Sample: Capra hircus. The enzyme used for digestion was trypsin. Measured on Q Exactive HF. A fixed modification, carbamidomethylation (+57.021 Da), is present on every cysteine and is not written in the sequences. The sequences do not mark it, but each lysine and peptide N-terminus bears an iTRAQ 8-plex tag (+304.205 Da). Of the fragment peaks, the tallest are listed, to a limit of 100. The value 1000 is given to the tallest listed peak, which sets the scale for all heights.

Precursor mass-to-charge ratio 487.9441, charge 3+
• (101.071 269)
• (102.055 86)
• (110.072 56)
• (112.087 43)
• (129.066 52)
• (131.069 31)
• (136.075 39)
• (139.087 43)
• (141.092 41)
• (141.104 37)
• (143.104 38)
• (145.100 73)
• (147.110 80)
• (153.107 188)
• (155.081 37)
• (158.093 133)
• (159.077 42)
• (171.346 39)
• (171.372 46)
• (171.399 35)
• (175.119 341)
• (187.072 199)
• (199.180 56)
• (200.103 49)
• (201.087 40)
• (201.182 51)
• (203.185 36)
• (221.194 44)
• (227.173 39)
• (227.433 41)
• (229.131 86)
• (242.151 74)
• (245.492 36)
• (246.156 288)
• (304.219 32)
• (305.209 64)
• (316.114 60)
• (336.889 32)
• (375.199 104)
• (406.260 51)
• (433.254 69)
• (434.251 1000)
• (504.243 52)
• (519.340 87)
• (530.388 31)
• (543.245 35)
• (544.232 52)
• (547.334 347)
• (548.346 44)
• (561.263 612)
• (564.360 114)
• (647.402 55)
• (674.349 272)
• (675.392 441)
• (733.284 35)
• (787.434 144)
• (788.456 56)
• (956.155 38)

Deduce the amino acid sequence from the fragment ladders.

The precursor sits at m/z 487.9441 with charge 3+, so the neutral mass is 1460.810 Da.

With water plus a proton (19.018) as the starting point, the y ladder from the C-terminus reads:
y1 175.119: +156.101 = R
y2 246.156: +71.037 = A
y3 375.199: +129.043 = E
y4 504.243: +129.044 = E
y5 561.263: +57.020 = G
y6 674.349: +113.086 = L/I
y7 787.434: +113.085 = L/I
Beyond the last y ion, up to the whole peptide (MH+): 674.38 = a gap, not read here

Start at 1.007 (a proton) and follow the b series from the N-terminus:
b1 434.251: +433.244 = E with the terminal +304.21
b2 547.334: +113.083 = L/I
b3 675.392: +128.058 = Q

It matches ELQLLGEEAR, which is 1460.814 Da by calculation. Note that the steps do not separate L from I.

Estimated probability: 0.99
Fragment assignments:
175.12: y1
246.16: y2
375.20: y3
504.24: y4
561.26: y5
674.35: y6
787.43: y7
434.25: b1
547.33: b2
675.39: b3
158.09: y1-NH3
229.13: y2-NH3
544.23: y5-NH3
406.26: a1
519.34: a2
647.40: a3
159.08: int GE-CO
187.07: int GE
201.09: int EA
242.15: int LQ
316.11: int GEE
101.07: Q immonium
102.06: E immonium
112.09: R-NH3 immonium